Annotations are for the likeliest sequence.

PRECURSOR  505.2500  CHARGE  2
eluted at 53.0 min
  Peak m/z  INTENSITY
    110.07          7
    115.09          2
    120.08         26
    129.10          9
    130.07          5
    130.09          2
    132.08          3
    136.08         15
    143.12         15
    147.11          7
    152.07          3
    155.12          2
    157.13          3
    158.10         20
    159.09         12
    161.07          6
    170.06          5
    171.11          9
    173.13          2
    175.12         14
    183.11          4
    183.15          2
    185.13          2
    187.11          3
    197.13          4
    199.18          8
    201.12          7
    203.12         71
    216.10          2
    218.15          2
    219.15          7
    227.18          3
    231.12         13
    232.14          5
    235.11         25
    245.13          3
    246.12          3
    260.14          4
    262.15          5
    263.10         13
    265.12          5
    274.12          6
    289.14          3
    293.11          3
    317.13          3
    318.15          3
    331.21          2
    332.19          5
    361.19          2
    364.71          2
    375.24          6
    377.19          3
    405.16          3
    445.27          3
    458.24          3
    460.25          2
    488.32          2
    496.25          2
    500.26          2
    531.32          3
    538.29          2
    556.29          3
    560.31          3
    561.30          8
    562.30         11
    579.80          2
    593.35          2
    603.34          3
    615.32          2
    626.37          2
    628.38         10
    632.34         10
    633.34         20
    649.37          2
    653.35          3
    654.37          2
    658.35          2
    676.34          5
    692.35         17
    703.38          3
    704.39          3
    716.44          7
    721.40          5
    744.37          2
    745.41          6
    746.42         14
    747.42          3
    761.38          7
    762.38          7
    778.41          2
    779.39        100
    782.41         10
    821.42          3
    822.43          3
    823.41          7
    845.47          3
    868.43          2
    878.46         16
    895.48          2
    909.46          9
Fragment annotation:
175.12	y1
262.15	y2
375.24	y3
692.35	y5
779.39	y6
878.46	y7
231.12	b2
318.15	b3
761.38	y6-H2O
203.12	a2
496.25	parent-H2O++
159.09	imm W
Proposed sequence: MVSWMISR [0.90]
Modified residues: none | Calculated mass: 1008.4885 Da | Backbone bonds with an ion: 6 of 7 | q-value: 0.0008 | Taxon: Mus musculus | Neutral mass: 1008.485 Da

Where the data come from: The biological material was derived from Mus musculus. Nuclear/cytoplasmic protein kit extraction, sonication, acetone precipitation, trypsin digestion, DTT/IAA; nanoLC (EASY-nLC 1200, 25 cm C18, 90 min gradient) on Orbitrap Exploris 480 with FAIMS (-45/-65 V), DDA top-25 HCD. Peptides were produced with trypsin as the protease. Instrument: Orbitrap Exploris 480, HCD.